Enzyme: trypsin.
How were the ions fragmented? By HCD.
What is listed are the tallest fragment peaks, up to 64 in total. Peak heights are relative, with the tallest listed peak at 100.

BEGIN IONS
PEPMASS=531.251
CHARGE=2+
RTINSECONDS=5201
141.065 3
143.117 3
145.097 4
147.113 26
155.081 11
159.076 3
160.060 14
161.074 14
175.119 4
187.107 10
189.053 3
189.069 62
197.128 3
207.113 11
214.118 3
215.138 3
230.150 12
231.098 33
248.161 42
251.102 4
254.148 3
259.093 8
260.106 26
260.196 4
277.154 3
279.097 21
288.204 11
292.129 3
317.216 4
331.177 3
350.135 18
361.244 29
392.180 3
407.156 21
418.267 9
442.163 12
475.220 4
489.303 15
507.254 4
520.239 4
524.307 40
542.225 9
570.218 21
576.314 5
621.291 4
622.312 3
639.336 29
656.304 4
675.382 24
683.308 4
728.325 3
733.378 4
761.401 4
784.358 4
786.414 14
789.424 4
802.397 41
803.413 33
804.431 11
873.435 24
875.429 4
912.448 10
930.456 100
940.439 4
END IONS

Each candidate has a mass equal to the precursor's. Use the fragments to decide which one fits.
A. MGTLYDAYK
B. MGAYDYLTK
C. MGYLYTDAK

Candidate B. Matched b and y ions: 4 for A, 10 for B and 4 for C.

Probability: 99%
Explained peaks: y1 (147.113), a2 (161.074), b2 (189.069), int. LT-H2O (197.128), int. LT (215.138), y2-H2O (230.150), y2 (248.161), int. YD-CO (251.102), b3 (260.106), int. YL (277.154), int. YD (279.097), int. GAY (292.129), int. AYD (350.135), y3 (361.244), int. DYL (392.180), int. GAYD (407.156), int. YDY (442.163), y4 (524.307), y5-NH3 (622.312), y5 (639.336), y6 (802.397), y7 (873.435), y8-H2O (912.448), y8 (930.456)